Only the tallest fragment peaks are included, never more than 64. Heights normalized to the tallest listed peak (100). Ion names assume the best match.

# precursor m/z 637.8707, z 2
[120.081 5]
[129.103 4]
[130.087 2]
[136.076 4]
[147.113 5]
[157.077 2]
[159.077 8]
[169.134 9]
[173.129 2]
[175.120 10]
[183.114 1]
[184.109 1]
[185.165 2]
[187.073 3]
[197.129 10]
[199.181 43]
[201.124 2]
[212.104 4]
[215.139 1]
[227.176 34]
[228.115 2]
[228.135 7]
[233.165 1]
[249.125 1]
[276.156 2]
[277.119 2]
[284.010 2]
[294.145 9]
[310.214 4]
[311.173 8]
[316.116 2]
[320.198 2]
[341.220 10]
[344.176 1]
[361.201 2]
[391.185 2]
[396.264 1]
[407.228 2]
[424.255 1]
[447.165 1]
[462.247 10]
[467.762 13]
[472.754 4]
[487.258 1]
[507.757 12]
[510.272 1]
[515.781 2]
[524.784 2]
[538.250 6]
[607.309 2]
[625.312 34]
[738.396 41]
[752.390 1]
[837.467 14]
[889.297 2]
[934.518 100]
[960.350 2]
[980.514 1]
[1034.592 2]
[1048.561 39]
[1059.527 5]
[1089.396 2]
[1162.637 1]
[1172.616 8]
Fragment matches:
ion	m/z
y1	175.120
y2	361.201
y3	462.247
y4	625.312
y5	738.396
y6	837.467
y7	934.518
y7++	467.762
y8	1048.561
y8++	524.784
b2	227.176
b3	341.220
y2-NH3	344.176
y8-H2O++	515.781
a2	199.181
internal PV-CO	169.134
internal NP-CO	184.109
internal PV	197.129
internal NP	212.104
internal LN	228.135
internal PVI	310.214
internal NPV	311.173
internal LNPV	424.255
Y immonium	136.076
Ranking:
  LLNPVIYTWR, probability 99%
Mods: none
Chemical formula: C62H95N15O14
Calculated mass: 1273.7183 Da
Precursor mass error: +6.7 ppm
Protein: Sphingosine 1-phosphate receptor 2 (S1PR2, O95136)
Organism: Homo sapiens
Order not shown by the fragments: none

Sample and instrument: The specimen is from Homo sapiens. Ions fragmented via HCD.